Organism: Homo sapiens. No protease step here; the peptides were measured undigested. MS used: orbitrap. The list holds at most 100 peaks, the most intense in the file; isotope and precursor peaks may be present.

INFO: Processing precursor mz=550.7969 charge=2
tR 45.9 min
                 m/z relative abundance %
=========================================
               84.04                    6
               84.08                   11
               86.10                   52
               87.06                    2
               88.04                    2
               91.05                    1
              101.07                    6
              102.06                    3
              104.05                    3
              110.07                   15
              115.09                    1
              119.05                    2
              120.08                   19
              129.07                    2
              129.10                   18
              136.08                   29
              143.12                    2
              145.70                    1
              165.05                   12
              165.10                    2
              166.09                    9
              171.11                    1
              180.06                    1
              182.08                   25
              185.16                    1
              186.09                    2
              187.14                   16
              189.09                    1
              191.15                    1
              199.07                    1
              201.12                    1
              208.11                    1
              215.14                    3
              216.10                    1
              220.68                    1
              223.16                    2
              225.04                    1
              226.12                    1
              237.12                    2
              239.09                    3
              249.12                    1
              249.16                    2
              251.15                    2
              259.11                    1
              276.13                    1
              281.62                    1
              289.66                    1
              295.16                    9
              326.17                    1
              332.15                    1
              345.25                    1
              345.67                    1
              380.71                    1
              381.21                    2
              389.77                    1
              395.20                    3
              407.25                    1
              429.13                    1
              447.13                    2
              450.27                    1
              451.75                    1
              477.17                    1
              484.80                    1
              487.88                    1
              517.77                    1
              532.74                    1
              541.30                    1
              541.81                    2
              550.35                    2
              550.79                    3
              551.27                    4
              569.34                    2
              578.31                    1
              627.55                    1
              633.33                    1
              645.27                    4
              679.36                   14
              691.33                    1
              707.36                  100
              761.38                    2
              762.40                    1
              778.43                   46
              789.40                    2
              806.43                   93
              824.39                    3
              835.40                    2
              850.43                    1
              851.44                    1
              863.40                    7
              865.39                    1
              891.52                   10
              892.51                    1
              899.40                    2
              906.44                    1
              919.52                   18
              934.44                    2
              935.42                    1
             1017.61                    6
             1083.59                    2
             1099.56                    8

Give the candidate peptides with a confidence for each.
  HLRGNEVLY [0.99]

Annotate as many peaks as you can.
imm E-H2O at 84.04, imm L/I at 86.10, imm N at 87.06, imm E at 102.06, imm H at 110.07, imm Y at 136.08, y1 at 182.08, a2 at 223.16, b2 at 251.15, b5²⁺ at 289.66, y2 at 295.16, b6-NH3²⁺ at 345.67, b7-NH3²⁺ at 395.20, b3 at 407.25, b5 at 578.31, a6 at 679.36, b6 at 707.36, a7 at 778.43, b7-NH3 at 789.40, b7 at 806.43, b8 at 919.52

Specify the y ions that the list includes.
y1 and y2.

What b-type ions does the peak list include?
b2, b3, b5, b6, b7 and b8.